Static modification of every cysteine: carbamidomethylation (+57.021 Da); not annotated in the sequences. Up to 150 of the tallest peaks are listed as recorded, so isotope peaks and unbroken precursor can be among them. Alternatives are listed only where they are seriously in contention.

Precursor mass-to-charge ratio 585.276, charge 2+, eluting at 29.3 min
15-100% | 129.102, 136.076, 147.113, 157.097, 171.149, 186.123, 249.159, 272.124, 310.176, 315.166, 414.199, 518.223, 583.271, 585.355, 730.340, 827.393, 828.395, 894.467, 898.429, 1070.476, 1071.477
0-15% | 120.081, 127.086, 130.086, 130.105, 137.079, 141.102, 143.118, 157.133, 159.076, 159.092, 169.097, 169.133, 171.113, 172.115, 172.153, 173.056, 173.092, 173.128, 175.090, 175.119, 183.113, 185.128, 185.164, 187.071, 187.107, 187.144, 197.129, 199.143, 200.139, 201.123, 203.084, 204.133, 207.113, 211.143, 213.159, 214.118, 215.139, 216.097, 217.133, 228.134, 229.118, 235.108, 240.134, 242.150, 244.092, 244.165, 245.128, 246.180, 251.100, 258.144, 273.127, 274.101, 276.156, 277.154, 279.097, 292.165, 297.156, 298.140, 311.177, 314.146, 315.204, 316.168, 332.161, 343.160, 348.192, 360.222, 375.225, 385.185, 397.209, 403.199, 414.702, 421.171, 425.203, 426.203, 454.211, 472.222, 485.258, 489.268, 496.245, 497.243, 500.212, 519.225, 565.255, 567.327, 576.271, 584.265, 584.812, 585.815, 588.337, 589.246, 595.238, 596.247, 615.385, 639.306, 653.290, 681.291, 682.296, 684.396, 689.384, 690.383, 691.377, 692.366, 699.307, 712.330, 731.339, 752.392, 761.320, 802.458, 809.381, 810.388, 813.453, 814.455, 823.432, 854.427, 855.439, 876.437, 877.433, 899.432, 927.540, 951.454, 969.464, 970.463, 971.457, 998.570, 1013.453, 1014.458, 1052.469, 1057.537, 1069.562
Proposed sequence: VGDAPFSADYK, confident, 99%
Molecular formula: C53H76N12O18 | Theoretical neutral mass: 1168.5401 Da | Intensity explained: 62% | Backbone bonds with an ion: 10 of 10 | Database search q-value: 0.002 | Observed mass: 1168.537 Da | Residues the ladder does not order: none
Peak annotations:
y1 147.113
y2 310.176
y3 425.203
y4 496.245
y5 583.271
y6 730.340
y7 827.393
y7 2+ 414.199
y8 898.429
y9 1013.453
y10 1070.476
b2 157.097
b3 272.124
b4 343.160
y1-NH3 130.086
y2-H2O 292.165
y6-H2O 712.330
y7-H2O 809.381
y10-H2O 1052.469
a2 129.102
a4 315.166
prec-H2O 2+ 576.271
internal AP-CO 141.102
internal SA 159.076
internal AP 169.097
internal GD 173.056
internal DA 187.071
internal FS-CO 207.113
internal PF-CO 217.133
internal FS 235.108
internal GDA 244.092
internal PF 245.128
internal DY-CO 251.100
internal SAD 274.101
internal DY 279.097
internal PFS 332.161
internal APFS 403.199
internal FSAD 421.171
internal PFSAD 518.223
internal PFSADY 681.291
imm F 120.081
imm Y 136.076
a2 isotope 130.105
imm Y isotope 137.079
b3 isotope 273.127
y2 isotope 311.177
a4 isotope 316.168
y7 2+ isotope 414.702
y3 isotope 426.203
y4 isotope 497.243
internal PFSAD isotope 519.225
internal PFSADY isotope 682.296
y6 isotope 731.339
y7-H2O isotope 810.388
y7 isotope 828.395
y8 isotope 899.432
y9 isotope 1014.458
y10 isotope 1071.477

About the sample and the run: The peptides result from digestion with trypsin. For these measurements the instrument was Q Exactive HF and fragmentation was done by HCD.